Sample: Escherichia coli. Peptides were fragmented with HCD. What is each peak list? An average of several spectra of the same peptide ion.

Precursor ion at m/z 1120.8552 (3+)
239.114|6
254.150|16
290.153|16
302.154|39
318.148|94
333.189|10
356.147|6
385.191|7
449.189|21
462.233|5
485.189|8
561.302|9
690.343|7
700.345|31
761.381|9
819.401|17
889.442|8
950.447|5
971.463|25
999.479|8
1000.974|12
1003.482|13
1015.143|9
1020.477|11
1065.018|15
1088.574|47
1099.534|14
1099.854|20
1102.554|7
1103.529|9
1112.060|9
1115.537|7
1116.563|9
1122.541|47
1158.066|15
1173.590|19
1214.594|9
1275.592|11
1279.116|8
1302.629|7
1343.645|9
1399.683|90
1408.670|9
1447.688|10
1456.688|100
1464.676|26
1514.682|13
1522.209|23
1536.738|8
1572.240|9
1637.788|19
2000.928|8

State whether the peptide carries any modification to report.
Yes, oxidation on M1.

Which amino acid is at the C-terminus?
R, that is, arginine.

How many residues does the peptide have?
29 amino acid residues.

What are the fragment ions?
1456.688 y25²⁺, 318.148 b3, 1399.683 y13, 302.154 internal AVM, 700.345 y13²⁺, 1522.209 y26²⁺, 449.189 b4, 1637.788 y15, 1173.590 y11, 819.401 y15²⁺, 290.153 a3, 254.150 b3-CH4SO, 1158.066 y20²⁺, 1065.018 y19²⁺, 1099.534 y10-NH3, 1514.682 b26²⁺, 1003.482 y9, 1000.974 y18²⁺, 1447.688 y25-H2O²⁺, 333.189 y3, 1015.143 y26³⁺, 1214.594 y21²⁺, 761.381 y7, 1116.563 y10, 1343.645 y23²⁺, 561.302 y5, 1536.738 y14, 485.189 internal PEEE, 2000.928 y18, 889.442 y8, 1279.116 y22²⁺, 1302.629 y12, 385.191 b4-CH4SO, 690.343 y6, 356.147 internal PEE, 239.114 internal TH, 462.233 y4, 950.447 y17²⁺

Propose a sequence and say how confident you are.
#1 M[Oxidation]AVMPEEELWKTFDTHPEGLNQAEVESAR, probability 85%
#2 MAVM[Oxidation]PEEELWKTFDTHPEGLNQAEVESAR, probability 15%
These differ only in where the modification sits.